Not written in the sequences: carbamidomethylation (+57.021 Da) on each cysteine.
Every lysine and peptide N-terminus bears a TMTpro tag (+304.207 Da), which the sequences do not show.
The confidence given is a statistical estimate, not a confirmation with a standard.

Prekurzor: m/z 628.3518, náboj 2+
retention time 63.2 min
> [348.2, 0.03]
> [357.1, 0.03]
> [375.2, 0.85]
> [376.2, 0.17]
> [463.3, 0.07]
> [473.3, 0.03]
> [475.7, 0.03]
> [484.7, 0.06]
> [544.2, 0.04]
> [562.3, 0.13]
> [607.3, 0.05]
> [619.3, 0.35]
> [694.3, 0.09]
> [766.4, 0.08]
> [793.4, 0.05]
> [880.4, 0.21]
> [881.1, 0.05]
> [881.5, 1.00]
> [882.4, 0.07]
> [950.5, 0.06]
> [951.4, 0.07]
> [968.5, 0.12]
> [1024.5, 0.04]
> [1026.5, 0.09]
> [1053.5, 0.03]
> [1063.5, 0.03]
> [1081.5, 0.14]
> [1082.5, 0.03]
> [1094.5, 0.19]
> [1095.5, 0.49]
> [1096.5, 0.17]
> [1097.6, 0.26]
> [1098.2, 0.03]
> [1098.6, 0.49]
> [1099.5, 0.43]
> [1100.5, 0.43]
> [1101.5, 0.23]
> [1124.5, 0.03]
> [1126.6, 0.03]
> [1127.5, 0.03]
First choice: ASVGFDSLR (prob. 99%)
Mods: only the fixed ones; Calculated monoisotopic mass: 1254.6893 Da; Precursor error: -0.2 ppm; Measured neutral mass: 1254.689 Da
Peak identities: 375.2 y3+ +SLR | 694.3 y6+ +GFD | 793.4 y7+ +V | 880.4 y8+ +S | 376.2 b1+ +A | 463.3 b2+ +S | 562.3 b3+ +V | 766.4 b5+ +GF | 881.5 b6+ +D | 968.5 b7+ +S | 1081.5 b8+ +L | 357.1 y3-H2O+ | 473.3 y4-NH3+ | 544.2 b3-H2O+ | 950.5 b7-H2O+ | 951.4 b7-NH3+ | 1063.5 b8-H2O+ | 348.2 a1+ | 1053.5 a8+ | 882.4 b6+ isotope | 1082.5 b8+ isotope

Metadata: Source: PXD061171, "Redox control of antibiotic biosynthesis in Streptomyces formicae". The analysed material came from Streptomyces formicae. Sample details: material: whole-cell biomass; medium: SFM agar; time: 5 days growth. Enzyme used for proteolysis: trypsin. Fragmentation was carried out by CID, with Orbitrap Eclipse as the instrument. Fragment masses are of low resolution, good to about 0.5 m/z.